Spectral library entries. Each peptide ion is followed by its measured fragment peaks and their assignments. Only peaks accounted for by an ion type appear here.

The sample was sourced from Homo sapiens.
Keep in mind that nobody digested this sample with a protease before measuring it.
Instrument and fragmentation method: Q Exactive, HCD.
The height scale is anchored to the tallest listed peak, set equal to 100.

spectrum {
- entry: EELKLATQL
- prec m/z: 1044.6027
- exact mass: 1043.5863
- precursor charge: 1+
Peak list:
84.081 36.1 Imm-K-NH3; 86.097 30.2 Imm-L/I; 259.092 24.0 b2; 372.178 36.9 b3; 500.276 33.8 b4; 595.346 64.2 b5-H2O; 613.356 100.0 b5; 656.408 13.4 y6-NH3
666.381 29.3 b6-H2O; 673.430 27.4 y6; 684.393 99.9 b6; 767.434 31.1 b7-H2O; 785.444 43.9 b7; 786.518 30.6 y7; 895.490 26.9 b8-H2O; 913.506 57.5 b8
1026.586 95.9 precursor-H2O
}
Conf.: 90%